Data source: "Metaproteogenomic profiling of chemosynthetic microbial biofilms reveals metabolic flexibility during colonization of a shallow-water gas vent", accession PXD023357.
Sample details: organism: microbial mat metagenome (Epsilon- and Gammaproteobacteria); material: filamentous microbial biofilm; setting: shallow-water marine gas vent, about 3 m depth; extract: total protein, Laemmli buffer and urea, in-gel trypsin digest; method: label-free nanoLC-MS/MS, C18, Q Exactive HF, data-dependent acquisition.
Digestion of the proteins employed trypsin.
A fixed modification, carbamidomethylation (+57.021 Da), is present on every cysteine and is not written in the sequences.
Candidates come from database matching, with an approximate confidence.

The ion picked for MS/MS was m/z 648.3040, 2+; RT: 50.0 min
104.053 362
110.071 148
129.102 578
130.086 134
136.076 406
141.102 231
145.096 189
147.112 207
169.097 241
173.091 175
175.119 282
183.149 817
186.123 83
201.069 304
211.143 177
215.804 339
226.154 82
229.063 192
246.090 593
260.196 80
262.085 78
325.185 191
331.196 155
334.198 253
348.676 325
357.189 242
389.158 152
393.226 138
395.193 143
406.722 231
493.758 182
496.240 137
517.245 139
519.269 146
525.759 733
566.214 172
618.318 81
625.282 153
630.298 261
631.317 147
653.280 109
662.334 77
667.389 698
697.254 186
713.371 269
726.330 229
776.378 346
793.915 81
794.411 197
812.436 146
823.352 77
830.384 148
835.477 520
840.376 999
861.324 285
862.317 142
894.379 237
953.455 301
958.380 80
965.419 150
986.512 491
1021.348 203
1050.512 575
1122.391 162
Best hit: MNPINTEM[Oxidation]TTK 0.50 or MNPLNTEM[Oxidation]TTK 0.50
Fragment assignments for the first candidate:
104.053: imm. M
129.102: y1-H2O
130.086: y1-NH3
147.112: y1
229.063: b2-NH3
246.090: b2
325.185: internal NPI
331.196: y3-H2O
493.758: y9-CH4SO 2+
496.240: y4
517.245: y9-NH3 2+
525.759: y9 2+
625.282: y5
662.334: y6-CH4SO
726.330: y6
776.378: y7-CH4SO
823.352: y7-NH3
840.376: y7
953.455: y8
986.512: y9-CH4SO
1050.512: y9